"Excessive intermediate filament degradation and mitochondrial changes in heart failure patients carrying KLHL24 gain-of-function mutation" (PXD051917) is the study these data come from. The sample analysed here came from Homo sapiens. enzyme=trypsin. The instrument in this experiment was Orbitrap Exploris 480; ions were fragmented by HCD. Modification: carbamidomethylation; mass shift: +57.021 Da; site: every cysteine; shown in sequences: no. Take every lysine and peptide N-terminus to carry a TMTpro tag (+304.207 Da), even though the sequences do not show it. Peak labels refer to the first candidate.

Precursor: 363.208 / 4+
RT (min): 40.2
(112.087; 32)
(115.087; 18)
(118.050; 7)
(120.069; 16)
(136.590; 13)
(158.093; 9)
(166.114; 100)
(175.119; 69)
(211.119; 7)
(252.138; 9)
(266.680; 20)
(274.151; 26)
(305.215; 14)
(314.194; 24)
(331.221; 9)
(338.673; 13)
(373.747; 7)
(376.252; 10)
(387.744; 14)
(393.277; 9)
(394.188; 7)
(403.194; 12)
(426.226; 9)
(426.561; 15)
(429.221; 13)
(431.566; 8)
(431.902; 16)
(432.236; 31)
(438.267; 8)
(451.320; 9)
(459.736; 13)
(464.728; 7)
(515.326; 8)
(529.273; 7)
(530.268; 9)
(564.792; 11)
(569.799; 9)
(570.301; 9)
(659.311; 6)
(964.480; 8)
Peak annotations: 175.119 = y1, 331.221 = y2, 166.114 = y2++, 274.151 = y4++, 338.673 = y5++, 403.194 = y6++, 459.736 = y7++, 376.252 = b1, 266.680 = b2++, 387.744 = b4++, 158.093 = y1-NH3, 314.194 = y2-NH3, 429.221 = y3-NH3, 530.268 = y4-NH3, 659.311 = y5-NH3, 394.188 = y6-H2O++, 529.273 = y8-NH3++, 515.326 = b2-NH3, 112.087 = R-NH3 immonium, 305.215 = whole tag
Possible peptides:
1. ARLEETDRR [0.99]
Modifications: only the fixed ones
Monoisotopic mass: 1448.8020 Da
Share of listed intensity explained: 65%
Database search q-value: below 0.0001
Protein: Glutamine--tRNA ligase (QARS1, P47897)
Organism: Homo sapiens